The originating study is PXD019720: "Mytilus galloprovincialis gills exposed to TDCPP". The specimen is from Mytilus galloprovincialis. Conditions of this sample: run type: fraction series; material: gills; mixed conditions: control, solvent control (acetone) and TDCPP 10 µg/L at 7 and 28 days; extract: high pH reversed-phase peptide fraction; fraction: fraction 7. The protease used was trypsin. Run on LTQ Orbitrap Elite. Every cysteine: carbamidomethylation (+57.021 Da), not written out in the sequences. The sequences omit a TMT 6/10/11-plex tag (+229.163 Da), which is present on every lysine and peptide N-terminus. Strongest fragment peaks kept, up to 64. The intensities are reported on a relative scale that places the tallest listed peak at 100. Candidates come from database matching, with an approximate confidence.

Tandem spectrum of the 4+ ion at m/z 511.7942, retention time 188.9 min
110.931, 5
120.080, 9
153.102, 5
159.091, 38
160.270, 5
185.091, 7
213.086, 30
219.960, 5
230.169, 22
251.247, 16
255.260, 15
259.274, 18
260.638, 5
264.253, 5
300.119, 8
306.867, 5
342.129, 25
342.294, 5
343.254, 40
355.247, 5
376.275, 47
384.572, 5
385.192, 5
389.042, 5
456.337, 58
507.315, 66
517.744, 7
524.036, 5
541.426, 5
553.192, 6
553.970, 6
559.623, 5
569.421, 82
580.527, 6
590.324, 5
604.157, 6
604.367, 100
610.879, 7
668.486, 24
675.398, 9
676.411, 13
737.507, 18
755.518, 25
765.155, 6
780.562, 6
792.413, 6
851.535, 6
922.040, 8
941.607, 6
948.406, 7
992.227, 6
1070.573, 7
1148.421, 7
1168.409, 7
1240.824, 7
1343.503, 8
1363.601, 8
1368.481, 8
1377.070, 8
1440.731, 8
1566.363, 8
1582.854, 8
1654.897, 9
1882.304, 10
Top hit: IILVSWSPDEAPMK, 99%
PTMs: only the fixed ones
Formula: C89[13C]8H156N18[15N]2O25S
Calculated monoisotopic mass: 2043.1480 Da
Precursor mass error: -0.2 ppm
Cleavages seen: 10 of 13
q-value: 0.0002
Observed mass: 2043.148 Da
Order taken from the database: S7-E10
Fragment matches: {"376.275": "y1", "507.315": "y2", "604.367": "y3", "675.398": "y4", "343.254": "b1", "456.337": "b2", "569.421": "b3", "668.486": "b4", "755.518": "b5", "941.607": "b6", "737.507": "b5-H2O", "541.426": "a3", "185.091": "internal SP", "213.086": "internal PD", "300.119": "internal SPD", "342.129": "internal PDE", "159.091": "imm W", "230.169": "intact tag"}